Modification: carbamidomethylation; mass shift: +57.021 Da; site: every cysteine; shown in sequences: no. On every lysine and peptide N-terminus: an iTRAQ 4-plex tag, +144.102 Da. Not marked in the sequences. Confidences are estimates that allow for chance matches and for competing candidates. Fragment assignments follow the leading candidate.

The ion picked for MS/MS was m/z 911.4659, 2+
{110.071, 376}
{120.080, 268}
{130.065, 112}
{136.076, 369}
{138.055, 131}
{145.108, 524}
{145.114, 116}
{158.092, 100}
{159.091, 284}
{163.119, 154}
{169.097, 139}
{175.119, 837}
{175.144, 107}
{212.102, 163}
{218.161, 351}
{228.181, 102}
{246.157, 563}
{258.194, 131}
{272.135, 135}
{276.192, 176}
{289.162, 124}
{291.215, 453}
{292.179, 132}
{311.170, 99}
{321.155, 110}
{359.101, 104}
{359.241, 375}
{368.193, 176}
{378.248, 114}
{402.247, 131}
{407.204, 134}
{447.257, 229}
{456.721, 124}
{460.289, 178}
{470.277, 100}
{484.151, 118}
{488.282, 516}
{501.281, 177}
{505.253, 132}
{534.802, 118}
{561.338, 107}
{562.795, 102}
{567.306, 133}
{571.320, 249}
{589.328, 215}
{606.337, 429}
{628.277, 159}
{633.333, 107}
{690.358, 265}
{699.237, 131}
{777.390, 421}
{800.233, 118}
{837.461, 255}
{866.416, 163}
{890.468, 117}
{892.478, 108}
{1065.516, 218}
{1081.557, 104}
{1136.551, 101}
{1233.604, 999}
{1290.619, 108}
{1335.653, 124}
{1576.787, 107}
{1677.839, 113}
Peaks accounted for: 1233.604 = y11+; 175.119 = y1+; 246.157 = b1+; 145.108 = cleaved tag; 488.282 = b3+; 606.337 = y5+; 359.241 = b2+; 218.161 = a1+; 120.080 = F immonium; 571.320 = b4-H2O+; 1065.516 = y9+; 589.328 = b4+; 460.289 = a3+; 368.193 = PAAQ internal; 866.416 = y7+; 628.277 = PAAQME internal; 169.097 = PA internal; 272.135 = y2-NH3+; 402.247 = y3+; 289.162 = y2+; 561.338 = a4+; 1576.787 = y14+; 1136.551 = y10+; 470.277 = b3-H2O+; 158.092 = y1-NH3+
Call: TLETPAAQMEGFLNR
Assignment confidence: confident, 99%
Intensity explained: 53% | Bond coverage: 11 of 14 | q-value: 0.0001 | Protein match: Spectrin beta chain, non-erythrocytic 1 (Sptbn1, Q62261) | Protein positions: 2191-2205 | Taxon: Mus musculus | Neutral mass: 1820.917 Da

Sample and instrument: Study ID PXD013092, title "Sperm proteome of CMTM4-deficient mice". The sample originates from Mus musculus. Sample details: material: sperm; itraq mix: Cmtm4 knockout and wild type. Protein cleavage by trypsin. These spectra were measured on Q Exactive.